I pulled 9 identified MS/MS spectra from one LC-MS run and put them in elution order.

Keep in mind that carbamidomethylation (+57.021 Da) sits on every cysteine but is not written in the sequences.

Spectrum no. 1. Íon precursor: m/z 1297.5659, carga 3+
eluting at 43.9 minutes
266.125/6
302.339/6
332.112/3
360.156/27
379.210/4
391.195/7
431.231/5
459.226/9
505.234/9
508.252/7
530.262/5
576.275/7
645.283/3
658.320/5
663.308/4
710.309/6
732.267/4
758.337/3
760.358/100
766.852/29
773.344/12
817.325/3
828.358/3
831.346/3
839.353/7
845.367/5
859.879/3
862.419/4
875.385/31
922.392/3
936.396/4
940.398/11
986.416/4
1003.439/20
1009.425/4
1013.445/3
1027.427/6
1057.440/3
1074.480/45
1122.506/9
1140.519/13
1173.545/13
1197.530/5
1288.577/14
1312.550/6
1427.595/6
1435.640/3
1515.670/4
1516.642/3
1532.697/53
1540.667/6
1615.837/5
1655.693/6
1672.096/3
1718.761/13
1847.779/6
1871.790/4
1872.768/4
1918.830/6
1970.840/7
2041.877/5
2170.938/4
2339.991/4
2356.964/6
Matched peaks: 391.195: y3 +SER, 505.234: y4 +N, 576.275: y5 +A, 663.308: y6 +S, 760.358: y7 +P, 875.385: y8 +D, 1003.439: y9 +Q, 1074.480: y10 +A, 1173.545: y11 +V, 1288.577: y12 +D, 1435.640: y13 +F, 1532.697: y14 +P, 766.852: y14²⁺, 1718.761: y16 +GE, 859.879: y16²⁺, 1847.779: y17 +E, 1918.830: y18 +A, 266.125: b3 +GHA, 379.210: b4 +L, 508.252: b5 +E, 710.309: b7 +SD, 839.353: b8 +E, 940.398: b9 +T, 1027.427: b10 +S, 1140.519: b11 +L, 1197.530: b12 +G, 1312.550: b13 +D, 1427.595: b14 +D, 1540.667: b15 +L, 1655.693: b16 +D, 828.358: b16²⁺, 1871.790: b18 +TD, 936.396: b18²⁺, 1970.840: b19 +V, 2041.877: b20 +A, 2170.938: b21 +E, 2356.964: b23 +GE, 645.283: y6-H2O, 986.416: y9-NH3, 1057.440: y10-NH3, 1515.670: y14-NH3, 758.337: y14-NH3²⁺, 1516.642: y29-H2O²⁺, 922.392: b9-H2O, 1009.425: b10-H2O, 1122.506: b11-H2O, 360.156: internal-PFD, 459.226: internal-PFDV, 530.262: internal-PFDVA, 658.320: internal-PFDVAQ
Candidate sequences:
1. GHALESDETSLGDDLDTDVAEGEPFDVAQDPSANSER at M+2	0.99
Cleavages seen: 29 of 36
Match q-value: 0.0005

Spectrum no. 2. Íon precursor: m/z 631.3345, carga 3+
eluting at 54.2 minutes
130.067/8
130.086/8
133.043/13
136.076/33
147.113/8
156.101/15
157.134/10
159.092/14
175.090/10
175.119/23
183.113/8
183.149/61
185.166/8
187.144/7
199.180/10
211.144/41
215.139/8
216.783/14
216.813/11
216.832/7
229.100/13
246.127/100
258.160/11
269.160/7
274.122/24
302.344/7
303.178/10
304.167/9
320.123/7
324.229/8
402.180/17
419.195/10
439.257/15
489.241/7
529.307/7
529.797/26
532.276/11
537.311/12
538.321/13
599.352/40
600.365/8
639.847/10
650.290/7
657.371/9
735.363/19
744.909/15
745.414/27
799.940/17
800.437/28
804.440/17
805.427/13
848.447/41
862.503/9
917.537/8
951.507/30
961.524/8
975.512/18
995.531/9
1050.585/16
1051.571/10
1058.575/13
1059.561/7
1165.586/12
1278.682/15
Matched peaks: 147.113: y1 +K, 529.307: y4 +RPE, 657.371: y5 +Q, 804.440: y6 +F, 951.507: y7 +F, 1050.585: y8 +V, 1165.586: y9 +D, 1278.682: y10 +L, 639.847: y10²⁺, 744.909: y12²⁺ +PI, 274.122: b2 +CL, 402.180: b3 +Q, 130.086: y1-NH3, 130.067: y2-NH3²⁺, 799.940: y13-H2O²⁺, 800.437: y13-NH3²⁺, 133.043: a1, 246.127: a2, 324.229: internal-PIL, 439.257: internal-PILD, 538.321: internal-PILDV, 745.414: y12²⁺ isotope
Candidate sequences:
1. CLQPILDVFFQRPEK at M+2	0.98
Cleavages seen: 10 of 14
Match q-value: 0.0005

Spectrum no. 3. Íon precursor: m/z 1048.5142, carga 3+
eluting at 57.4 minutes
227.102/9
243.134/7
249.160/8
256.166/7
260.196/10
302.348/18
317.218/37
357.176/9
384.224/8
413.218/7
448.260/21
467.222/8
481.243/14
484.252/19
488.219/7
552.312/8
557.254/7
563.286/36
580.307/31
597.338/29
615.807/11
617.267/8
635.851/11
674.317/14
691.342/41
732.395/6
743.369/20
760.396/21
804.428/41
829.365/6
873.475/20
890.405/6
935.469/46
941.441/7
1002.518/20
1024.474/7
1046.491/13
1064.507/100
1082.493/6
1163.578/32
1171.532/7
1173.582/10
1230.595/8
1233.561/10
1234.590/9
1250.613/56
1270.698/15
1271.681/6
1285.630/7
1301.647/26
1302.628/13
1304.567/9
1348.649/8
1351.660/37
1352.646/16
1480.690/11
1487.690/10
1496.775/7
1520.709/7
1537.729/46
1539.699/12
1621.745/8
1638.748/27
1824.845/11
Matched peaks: 260.196: y2 +LK, 317.218: y3 +G, 448.260: y4 +M, 563.286: y5 +D, 691.342: y6 +Q, 804.428: y7 +L, 935.469: y8 +M, 1064.507: y9 +E, 1163.578: y10 +V, 1250.613: y11 +S, 1351.660: y12 +T, 1480.690: y13 +E, 1537.729: y14 +G, 1638.748: y15 +T, 256.166: b3 +IAA, 384.224: b4 +Q, 597.338: b6 +NV, 760.396: b7 +Y, 873.475: b8 +L, 1002.518: b9 +E, 1173.582: b11 +GN, 1230.595: b12 +G, 1301.647: b13 +A, 674.317: y6-NH3, 1046.491: y9-H2O, 1520.709: y14-NH3, 1621.745: y15-NH3, 481.243: b5-NH3, 580.307: b6-NH3, 743.369: b7-NH3, 243.134: internal-LE, 357.176: internal-LQD, 488.219: internal-MLQD
Candidate sequences:
1. IAAQNVYLEGNGAW(ox)TGETSVEMLQDMGLK at M+2	0.90
Cleavages seen: 23 of 28

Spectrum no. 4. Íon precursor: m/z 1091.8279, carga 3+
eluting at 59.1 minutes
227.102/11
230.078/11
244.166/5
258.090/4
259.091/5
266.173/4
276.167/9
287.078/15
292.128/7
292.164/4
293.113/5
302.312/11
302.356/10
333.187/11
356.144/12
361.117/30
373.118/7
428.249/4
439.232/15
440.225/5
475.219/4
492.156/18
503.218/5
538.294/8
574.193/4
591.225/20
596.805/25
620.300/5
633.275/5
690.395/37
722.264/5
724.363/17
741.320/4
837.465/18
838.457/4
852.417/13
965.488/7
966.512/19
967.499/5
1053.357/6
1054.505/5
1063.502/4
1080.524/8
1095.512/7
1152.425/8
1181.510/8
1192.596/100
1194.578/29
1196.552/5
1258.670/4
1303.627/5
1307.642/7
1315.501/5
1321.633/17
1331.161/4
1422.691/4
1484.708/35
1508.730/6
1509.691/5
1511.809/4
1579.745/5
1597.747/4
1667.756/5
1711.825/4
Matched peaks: 333.187: y3 +SAR, 690.395: y6 +PFL, 837.465: y7 +F, 966.512: y8 +E, 1192.596: y10 +PE, 596.805: y10²⁺, 1321.633: y11 +E, 1484.708: y12 +Y, 1711.825: y14 +NI, 230.078: b2 +ND, 361.117: b3 +M, 492.156: b4 +M, 591.225: b5 +V, 1303.627: y11-H2O, 574.193: b5-NH3, 227.102: internal-EP, 259.091: internal-EE, 292.128: internal-YQ, 293.113: internal-YE, 356.144: internal-EPE
Candidate sequences:
1. NDMMVM(ox)SDEVYQTNIYEPEEFPFLSAR at M+2	0.85
2. something else	0.15
Cleavages seen: 12 of 26
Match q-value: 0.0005

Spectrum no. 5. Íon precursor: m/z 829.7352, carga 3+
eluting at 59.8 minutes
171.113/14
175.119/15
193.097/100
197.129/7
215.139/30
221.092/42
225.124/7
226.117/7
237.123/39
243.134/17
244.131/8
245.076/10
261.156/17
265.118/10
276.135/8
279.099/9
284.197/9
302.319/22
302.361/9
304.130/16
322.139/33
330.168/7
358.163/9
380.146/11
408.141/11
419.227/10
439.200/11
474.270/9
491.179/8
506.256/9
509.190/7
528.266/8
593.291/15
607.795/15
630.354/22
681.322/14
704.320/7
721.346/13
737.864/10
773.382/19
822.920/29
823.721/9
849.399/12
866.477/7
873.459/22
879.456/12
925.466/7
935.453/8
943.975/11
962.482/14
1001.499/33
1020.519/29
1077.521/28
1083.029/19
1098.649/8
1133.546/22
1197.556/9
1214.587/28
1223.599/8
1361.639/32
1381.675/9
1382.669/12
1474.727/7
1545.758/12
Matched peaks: 261.156: y2 +NK, 419.227: y4 +SA, 506.256: y5 +S, 593.291: y6 +S, 721.346: y7 +Q, 849.399: y8 +Q, 962.482: y9 +L, 1077.521: y10 +D, 1214.587: y11 +H, 607.795: y11²⁺, 1361.639: y12 +F, 681.322: y12²⁺, 1474.727: y13 +I, 737.864: y13²⁺, 1545.758: y14 +A, 773.382: y14²⁺, 822.920: y15²⁺ +V, 879.456: y16²⁺ +I, 943.975: y17²⁺ +E, 1001.499: y18²⁺ +D, 1083.029: y19²⁺ +Y, 1133.546: y20²⁺ +T, 221.092: b2 +GY, 322.139: b3 +T, 244.131: y2-NH3, 704.320: y7-NH3, 1197.556: y11-NH3, 935.453: y17-NH3²⁺, 304.130: b3-H2O, 193.097: a2, 823.721: prec-NH3³⁺, 171.113: internal-VA, 215.139: internal-EI-CO, 225.124: internal-EI-H2O, 237.123: internal-YT-CO, 243.134: internal-EI, 245.076: internal-DE, 265.118: internal-YT, 279.099: internal-YD, 284.197: internal-IVA, 358.163: internal-DEI, 380.146: internal-TYD, 408.141: internal-YDE, 509.190: internal-TYDE
Candidate sequences:
1. GYTYDEIVAIFHDLQQSSSANK at M+1	0.99
Cleavages seen: 18 of 21
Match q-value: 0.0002

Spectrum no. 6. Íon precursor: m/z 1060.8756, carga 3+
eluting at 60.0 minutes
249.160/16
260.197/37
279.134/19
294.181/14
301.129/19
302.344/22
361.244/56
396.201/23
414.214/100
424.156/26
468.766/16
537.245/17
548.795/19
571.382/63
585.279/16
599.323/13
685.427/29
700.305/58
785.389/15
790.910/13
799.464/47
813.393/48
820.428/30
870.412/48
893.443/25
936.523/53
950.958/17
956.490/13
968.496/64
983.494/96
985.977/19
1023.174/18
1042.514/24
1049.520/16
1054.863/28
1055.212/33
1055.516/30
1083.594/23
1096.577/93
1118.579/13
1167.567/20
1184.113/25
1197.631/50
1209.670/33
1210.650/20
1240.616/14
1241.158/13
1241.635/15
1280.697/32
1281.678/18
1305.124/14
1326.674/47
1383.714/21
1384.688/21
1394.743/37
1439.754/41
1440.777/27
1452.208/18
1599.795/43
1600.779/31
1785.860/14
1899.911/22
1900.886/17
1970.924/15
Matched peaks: 260.197: y2 +IK, 361.244: y3 +T, 571.382: y5 +PL, 685.427: y6 +N, 799.464: y7 +N, 936.523: y8 +H, 468.766: y8²⁺, 1083.594: y9 +F, 1197.631: y10 +N, 599.323: y10²⁺, 1326.674: y11 +E, 1439.754: y12 +L, 1599.795: y13 +C, 1785.860: y14 +W, 893.443: y14²⁺, 1899.911: y15 +N, 1970.924: y16 +A, 985.977: y16²⁺, 1042.514: y17²⁺ +L, 1184.113: y20²⁺ +GLI, 1383.714: y24²⁺, 968.496: y25³⁺ +H, 414.214: b3 +IYH, 585.279: b5 +GN, 700.305: b6 +D, 813.393: b7 +I, 870.412: b8 +G, 983.494: b9 +L, 1096.577: b10 +I, 548.795: b10²⁺, 1209.670: b11 +L, 1280.697: b12 +A, 1394.743: b13 +N, 790.910: b14²⁺ +W, 1305.124: b22²⁺, 396.201: b3-H2O, 249.160: a2, 785.389: a7, 1054.863: prec-NH3³⁺, 301.129: internal-YH, 424.156: internal-HGND
Candidate sequences:
1. IYHGNDIGLILANWCLENFHNNPLTIK at M+1	0.99
Cleavages seen: 22 of 26
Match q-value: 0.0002

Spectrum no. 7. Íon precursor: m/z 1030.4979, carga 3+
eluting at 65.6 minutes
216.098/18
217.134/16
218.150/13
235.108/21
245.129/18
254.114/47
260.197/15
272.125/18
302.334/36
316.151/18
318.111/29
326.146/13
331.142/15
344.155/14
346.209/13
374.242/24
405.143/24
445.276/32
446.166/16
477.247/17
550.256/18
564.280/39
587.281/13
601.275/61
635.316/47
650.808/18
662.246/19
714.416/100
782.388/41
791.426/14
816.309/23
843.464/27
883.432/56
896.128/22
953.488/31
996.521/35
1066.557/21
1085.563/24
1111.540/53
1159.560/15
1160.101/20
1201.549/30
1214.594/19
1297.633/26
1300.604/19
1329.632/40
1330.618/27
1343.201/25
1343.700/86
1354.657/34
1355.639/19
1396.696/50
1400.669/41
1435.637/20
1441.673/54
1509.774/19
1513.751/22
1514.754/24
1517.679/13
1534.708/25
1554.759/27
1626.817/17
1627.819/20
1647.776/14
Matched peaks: 218.150: y2 +AK, 346.209: y3 +Q, 477.247: y4 +M, 564.280: y5 +S, 635.316: y6 +A, 782.388: y7 +F, 883.432: y8 +T, 996.521: y9 +L, 1111.540: y10 +D, 1297.633: y11 +W, 1354.657: y12 +G, 1441.673: y13 +S, 1554.759: y14 +I, 235.108: b2 +SF, 1435.637: b12, 1534.708: b13 +V, 1647.776: b14 +I, 1517.679: b13-NH3, 331.142: internal-SGW, 446.166: internal-SGWD
Candidate sequences:
1. SFPFMFHLGQNEVISGWDLTFASMQAK at M+1	0.99
Cleavages seen: 15 of 26
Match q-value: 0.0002

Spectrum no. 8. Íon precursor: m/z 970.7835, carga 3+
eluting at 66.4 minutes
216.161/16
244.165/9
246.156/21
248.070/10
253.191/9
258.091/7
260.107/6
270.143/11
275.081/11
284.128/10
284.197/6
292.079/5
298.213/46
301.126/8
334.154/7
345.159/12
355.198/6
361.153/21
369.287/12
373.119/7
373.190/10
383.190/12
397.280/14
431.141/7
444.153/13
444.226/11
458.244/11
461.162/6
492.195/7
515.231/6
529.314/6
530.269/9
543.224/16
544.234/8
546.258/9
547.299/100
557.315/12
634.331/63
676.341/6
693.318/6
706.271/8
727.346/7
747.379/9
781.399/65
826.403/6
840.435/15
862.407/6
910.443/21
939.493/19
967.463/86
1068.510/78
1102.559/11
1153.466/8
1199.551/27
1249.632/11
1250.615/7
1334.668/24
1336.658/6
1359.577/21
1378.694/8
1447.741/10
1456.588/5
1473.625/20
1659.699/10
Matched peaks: 246.156: y2 +AR, 547.299: y5 +PGF, 634.331: y6 +S, 781.399: y7 +F, 910.443: y8 +E, 967.463: y9 +G, 1068.510: y10 +T, 1199.551: y11 +M, 1359.577: y12 +C, 1473.625: y13 +N, 1659.699: y14 +W, 298.213: b3 +LAL, 397.280: b4 +V, 557.315: b5 +C, 840.435: b8 +PDA, 939.493: b9 +V, 1102.559: b10 +Y, 1249.632: b11 +F, 530.269: y5-NH3, 1456.588: y13-NH3, 369.287: a4, 529.314: a5, 258.091: internal-CP, 260.107: internal-VC, 275.081: internal-NC, 284.197: internal-ALV, 292.079: internal-CM, 334.154: internal-FW, 373.119: internal-CPD, 373.190: internal-LVC, 383.190: internal-PDAV, 444.153: internal-CPDA, 444.226: internal-ALVC, 461.162: internal-WNC, 546.258: internal-PDAVY
Candidate sequences:
1. LALVCPDAVYFWNCMTGEFSPGFAR at M+2	0.99
Cleavages seen: 17 of 24
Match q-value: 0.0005

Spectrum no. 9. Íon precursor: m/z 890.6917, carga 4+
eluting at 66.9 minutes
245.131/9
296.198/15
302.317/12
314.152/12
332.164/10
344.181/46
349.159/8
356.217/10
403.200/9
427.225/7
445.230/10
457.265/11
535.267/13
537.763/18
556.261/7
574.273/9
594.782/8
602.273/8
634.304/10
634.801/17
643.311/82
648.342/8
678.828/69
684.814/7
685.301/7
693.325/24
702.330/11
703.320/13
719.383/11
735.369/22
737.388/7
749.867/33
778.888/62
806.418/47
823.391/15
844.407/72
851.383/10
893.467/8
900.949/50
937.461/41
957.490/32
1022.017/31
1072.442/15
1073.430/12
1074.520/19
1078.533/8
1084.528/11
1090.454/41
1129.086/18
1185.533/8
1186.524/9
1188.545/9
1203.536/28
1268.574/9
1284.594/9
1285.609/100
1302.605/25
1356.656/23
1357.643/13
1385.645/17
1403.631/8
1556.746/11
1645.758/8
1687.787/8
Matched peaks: 535.267: y4, 648.342: y5 +I, 719.383: y6 +A, 806.418: y7 +S, 937.461: y8 +M, 1074.520: y9 +H, 537.763: y9²⁺, 1188.545: y10 +N, 594.782: y10²⁺, 1285.609: y11 +P, 643.311: y11²⁺, 1356.656: y12 +A, 678.828: y12²⁺, 735.369: y13²⁺ +L, 1556.746: y14 +S, 778.888: y14²⁺, 1687.787: y15 +M, 844.407: y15²⁺, 900.949: y16²⁺ +I, 957.490: y17²⁺ +L, 1022.017: y18²⁺ +E, 1129.086: y20²⁺ +TL, 344.181: b3 +TEL, 445.230: b4 +T, 574.273: b5 +E, 703.320: b6 +E, 1090.454: b10, 1203.536: b11 +I, 1302.605: b12 +V, 1403.631: b13 +T, 1645.758: b15 +LE, 1268.574: y11-NH3, 634.304: y11-H2O²⁺, 634.801: y11-NH3²⁺, 427.225: b4-H2O, 556.261: b5-H2O, 685.301: b6-H2O, 1072.442: b10-H2O, 1073.430: b10-NH3, 1185.533: b11-H2O, 1186.524: b11-NH3, 1284.594: b12-H2O, 1385.645: b13-H2O, 245.131: internal-IM, 314.152: internal-IMS-H2O, 332.164: internal-IMS, 349.159: internal-PNH, 356.217: internal-LEL, 403.200: internal-MSLA, 457.265: internal-TLEL
Candidate sequences:
1. TELTEENSGEIVTLELIMSLAPNHMSAICTVR at M+1	0.99
Cleavages seen: 23 of 31
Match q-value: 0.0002

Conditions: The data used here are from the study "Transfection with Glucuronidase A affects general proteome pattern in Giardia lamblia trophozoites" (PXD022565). Source organism: Giardia duodenalis assemblage B. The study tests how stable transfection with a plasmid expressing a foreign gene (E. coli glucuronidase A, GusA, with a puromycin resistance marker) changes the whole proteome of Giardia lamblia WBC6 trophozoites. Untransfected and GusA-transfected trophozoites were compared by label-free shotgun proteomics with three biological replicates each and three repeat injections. The sample: strain: WBC6; material: trophozoites; genotype: wild type (untransfected); medium: modified TYI-S-33. Digestion of the proteins employed trypsin. The peptide ions were fragmented by HCD; the mass spectrometer was Q Exactive HF.